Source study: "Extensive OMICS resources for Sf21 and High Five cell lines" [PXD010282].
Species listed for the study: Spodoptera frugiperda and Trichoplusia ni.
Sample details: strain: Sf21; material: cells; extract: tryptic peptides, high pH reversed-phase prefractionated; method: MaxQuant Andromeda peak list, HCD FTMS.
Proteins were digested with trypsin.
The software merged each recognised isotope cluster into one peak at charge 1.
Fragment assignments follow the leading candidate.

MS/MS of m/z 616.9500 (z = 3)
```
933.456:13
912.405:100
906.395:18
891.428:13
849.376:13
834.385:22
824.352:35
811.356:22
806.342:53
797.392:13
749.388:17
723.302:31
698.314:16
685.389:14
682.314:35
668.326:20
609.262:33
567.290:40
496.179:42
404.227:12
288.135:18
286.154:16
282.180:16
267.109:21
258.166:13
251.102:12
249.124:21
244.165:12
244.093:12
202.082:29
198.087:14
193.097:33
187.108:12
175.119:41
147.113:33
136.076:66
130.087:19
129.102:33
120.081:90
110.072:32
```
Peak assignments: 175.119 [y1+], 404.227 [y3+], 567.290 [y4+], 682.314 [y5+], 811.356 [y6+], 912.405 [y7+], 267.109 [b2+], 496.179 [b5+], 609.262 [b6+], 723.302 [b7+], 824.352 [b8+], 286.154 [y2-NH3+], 668.326 [y11-H2O++], 806.342 [b8-H2O+], 244.093 [int. EGG], 110.072 [imm(H)], 136.076 [imm(Y)]
Peptide call: HEGGDINTITEDYTQR (99%)
PTMs: none; Elemental formula: C76H117N23O31; Precursor error: -0.2 ppm; Stretches of unproven order: H1-E2, G3-D5, T14-Q15